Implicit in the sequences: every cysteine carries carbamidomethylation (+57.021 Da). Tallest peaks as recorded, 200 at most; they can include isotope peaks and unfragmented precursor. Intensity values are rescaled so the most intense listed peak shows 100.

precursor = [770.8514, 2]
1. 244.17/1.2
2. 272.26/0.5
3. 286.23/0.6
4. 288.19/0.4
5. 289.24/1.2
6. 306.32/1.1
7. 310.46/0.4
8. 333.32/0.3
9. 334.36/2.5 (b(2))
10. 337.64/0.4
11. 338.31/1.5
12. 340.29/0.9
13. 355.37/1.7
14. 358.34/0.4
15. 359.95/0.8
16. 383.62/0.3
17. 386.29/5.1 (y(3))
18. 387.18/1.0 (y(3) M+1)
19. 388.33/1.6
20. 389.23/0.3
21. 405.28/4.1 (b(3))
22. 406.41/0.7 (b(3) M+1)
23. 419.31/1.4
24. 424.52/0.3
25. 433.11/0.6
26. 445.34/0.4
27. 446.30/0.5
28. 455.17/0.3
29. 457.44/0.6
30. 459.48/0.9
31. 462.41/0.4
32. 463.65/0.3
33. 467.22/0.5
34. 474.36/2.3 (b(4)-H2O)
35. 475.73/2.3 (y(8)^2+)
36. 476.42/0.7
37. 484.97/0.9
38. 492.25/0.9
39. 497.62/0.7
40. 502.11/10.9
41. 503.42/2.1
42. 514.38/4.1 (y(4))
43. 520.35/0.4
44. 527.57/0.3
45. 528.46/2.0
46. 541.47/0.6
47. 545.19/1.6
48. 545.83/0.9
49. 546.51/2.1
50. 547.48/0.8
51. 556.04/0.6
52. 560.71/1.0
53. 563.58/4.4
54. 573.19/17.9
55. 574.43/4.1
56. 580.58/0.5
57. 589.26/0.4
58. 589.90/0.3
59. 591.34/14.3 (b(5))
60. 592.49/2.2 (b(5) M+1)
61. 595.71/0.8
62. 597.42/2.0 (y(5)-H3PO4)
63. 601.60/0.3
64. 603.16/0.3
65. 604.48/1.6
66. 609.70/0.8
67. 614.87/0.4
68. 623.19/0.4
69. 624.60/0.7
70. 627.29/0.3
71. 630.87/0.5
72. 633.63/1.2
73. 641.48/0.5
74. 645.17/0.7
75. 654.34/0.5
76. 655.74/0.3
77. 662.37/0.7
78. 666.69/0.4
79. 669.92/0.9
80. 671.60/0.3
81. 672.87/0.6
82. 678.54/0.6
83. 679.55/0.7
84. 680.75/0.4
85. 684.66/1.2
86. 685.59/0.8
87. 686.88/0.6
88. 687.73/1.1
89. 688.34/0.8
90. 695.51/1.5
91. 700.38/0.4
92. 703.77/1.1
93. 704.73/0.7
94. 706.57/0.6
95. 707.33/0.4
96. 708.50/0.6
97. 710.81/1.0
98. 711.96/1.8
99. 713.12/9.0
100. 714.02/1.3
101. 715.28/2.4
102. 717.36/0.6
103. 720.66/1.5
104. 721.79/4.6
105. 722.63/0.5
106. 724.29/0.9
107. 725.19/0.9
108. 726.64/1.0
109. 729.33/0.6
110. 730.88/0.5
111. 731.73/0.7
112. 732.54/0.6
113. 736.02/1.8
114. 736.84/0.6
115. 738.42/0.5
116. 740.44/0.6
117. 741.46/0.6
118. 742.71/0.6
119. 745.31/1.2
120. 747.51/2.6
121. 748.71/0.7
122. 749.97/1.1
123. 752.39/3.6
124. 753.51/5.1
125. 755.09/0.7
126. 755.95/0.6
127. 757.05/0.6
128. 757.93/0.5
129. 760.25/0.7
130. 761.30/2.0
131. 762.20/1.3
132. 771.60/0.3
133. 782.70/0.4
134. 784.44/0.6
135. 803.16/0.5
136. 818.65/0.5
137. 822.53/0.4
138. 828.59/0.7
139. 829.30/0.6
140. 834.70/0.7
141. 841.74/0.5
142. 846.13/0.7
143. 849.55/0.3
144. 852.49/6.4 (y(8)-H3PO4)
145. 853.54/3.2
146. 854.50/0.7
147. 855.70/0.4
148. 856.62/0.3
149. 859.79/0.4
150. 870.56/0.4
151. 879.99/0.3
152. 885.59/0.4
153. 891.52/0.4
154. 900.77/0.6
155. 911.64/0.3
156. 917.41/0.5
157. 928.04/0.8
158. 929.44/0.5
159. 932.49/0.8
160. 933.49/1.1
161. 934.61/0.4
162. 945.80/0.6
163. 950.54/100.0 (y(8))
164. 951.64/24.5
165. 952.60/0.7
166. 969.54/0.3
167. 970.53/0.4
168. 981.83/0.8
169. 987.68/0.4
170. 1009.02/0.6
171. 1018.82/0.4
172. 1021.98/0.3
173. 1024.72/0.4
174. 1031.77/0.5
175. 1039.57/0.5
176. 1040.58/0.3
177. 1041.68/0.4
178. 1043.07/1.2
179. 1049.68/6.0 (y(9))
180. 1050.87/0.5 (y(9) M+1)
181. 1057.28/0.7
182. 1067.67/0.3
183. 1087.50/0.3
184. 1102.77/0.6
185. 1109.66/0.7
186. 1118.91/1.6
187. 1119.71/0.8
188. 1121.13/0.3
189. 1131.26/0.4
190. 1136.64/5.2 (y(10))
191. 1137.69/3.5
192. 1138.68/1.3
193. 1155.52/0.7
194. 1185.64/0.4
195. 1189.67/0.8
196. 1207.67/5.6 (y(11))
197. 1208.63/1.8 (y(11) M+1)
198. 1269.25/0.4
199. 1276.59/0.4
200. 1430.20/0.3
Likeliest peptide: WFASVPAST(+79.97)QPNR - 65% or WFASVPAS(+79.97)TQPNR - 30%

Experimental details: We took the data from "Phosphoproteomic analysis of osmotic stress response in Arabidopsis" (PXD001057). The sample under study is from Arabidopsis thaliana. Seedlings grown in liquid culture 10 d with 14N or 15N nitrogen; mixed 1:1 (treated/control); soluble proteins methanol/chloroform precipitated, trypsin digested, SCX fractionated, TiO2 phosphopeptide enrichment, LC-MS/MS on LTQ Orbitrap. Instrument | LTQ Orbitrap. The fragment scans are low resolution (about ±0.5 m/z).